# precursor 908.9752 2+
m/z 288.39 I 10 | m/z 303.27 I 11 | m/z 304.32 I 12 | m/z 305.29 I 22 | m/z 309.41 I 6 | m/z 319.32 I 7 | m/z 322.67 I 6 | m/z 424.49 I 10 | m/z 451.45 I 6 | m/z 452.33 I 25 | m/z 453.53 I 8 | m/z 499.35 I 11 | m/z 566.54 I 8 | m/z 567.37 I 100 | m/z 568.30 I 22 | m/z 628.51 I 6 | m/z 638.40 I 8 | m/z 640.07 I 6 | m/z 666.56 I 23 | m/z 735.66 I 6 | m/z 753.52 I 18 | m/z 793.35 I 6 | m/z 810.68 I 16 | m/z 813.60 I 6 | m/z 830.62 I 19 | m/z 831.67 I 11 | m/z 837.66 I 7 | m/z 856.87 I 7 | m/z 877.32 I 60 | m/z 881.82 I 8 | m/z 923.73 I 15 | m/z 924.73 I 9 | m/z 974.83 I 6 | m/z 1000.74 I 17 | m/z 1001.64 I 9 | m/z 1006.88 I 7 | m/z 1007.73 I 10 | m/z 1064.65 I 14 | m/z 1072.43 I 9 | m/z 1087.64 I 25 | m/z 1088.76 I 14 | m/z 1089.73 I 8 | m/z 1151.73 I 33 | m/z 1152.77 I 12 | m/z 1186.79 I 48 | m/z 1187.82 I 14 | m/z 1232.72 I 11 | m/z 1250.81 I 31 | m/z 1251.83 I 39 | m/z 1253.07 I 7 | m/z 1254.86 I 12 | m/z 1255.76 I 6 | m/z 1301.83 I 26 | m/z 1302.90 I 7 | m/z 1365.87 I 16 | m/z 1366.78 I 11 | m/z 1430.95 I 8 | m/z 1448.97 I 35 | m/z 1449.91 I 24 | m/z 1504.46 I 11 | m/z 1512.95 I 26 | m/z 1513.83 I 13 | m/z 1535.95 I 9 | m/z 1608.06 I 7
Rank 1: (itraq8)-FDVSGLTTEQM(ox)LR (99%)
PTMs: an iTRAQ 8-plex tag on the N-terminus and oxidation on M11
Monoisotopic mass: 1815.9344 Da
Intensity explained: 45%
Backbone bonds with an ion: 8 of 12
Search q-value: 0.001
Precursor neutral mass: 1815.936 Da
Interpreted peaks:
288.39 → y2
424.49 → a1
452.33 → b1
453.53 → b1 13C
567.37 → b2
568.30 → b2 13C
638.40 → a3
666.56 → b3
735.66 → b4-H2O
753.52 → b4
810.68 → b5
923.73 → b6
924.73 → b6 13C
1007.73 → y8
1064.65 → y9
1151.73 → y10
1152.77 → y10 13C
1232.72 → y11-H2O
1250.81 → y11
1254.86 → b9
1255.76 → b9 13C
1365.87 → y12 or b10-NH3
1512.95 → b11-NH3
1513.83 → b11-NH3 13C

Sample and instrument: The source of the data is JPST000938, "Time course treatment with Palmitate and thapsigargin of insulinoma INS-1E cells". organism=Rattus rattus. Sample conditions: material: INS-1E insulinoma cells; strain: INS-1E. The proteins underwent trypsin digestion. Spectra from LTQ Orbitrap Velos, fragmentation method CID. MS2 resolution: low (0.5 m/z tolerance).